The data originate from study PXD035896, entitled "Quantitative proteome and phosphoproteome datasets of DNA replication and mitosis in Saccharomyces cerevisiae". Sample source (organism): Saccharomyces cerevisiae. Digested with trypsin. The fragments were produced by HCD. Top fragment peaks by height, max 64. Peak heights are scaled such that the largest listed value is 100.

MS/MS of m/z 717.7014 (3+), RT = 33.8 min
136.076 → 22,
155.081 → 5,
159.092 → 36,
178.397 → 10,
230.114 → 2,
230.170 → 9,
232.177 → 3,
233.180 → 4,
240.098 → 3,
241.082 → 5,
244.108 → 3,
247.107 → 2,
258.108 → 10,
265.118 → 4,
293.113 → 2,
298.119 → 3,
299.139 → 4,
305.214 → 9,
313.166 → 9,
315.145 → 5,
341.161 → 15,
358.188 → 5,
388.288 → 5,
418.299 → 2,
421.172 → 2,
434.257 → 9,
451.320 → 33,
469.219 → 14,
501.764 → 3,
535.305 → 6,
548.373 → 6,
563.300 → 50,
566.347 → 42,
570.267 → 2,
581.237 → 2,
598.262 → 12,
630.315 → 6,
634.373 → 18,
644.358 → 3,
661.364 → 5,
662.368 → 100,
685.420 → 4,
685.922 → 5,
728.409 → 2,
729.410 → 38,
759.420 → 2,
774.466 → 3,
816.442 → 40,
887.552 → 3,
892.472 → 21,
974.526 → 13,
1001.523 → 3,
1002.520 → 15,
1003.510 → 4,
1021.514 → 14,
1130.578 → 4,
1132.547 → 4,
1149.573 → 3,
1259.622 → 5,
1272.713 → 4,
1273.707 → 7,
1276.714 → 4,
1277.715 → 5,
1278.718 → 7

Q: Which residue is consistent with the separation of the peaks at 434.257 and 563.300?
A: Here the gap is 129.043, a match for glutamate (E) with its residue mass of 129.043.

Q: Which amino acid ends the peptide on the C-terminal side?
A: Lysine, symbol K.

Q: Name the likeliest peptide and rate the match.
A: (+304.21)-EEVPGWQEYYDK(+304.21), probability 0.99

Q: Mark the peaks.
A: 136.08 (Imm-Y) | 155.08 (int PG) | 159.09 (Imm-W) | 230.11 (int QE-CO) | 240.10 (int QE-H2O) | 244.11 (int GW) | 258.11 (int QE) | 265.12 (int EY-CO) | 293.11 (int EY) | 305.21 (tag ion) | 315.15 (int WQ) | 341.16 (int PGW) | 421.17 (int QEY) | 434.26 (b1) | 451.32 (y1) | 469.22 (int PGWQ) | 535.31 (a2) | 563.30 (b2) | 566.35 (y2) | 598.26 (int PGWQE) | 634.37 (a3) | 644.36 (b3-H2O) | 662.37 (b3) | 729.41 (y3) | 759.42 (b4) | 816.44 (b5) | 892.47 (y4) | 974.53 (a6) | 1002.52 (b6) | 1003.51 (y5-H2O) | 1021.51 (y5) | 1130.58 (b7) | 1132.55 (y6-NH3) | 1149.57 (y6) | 1259.62 (b8)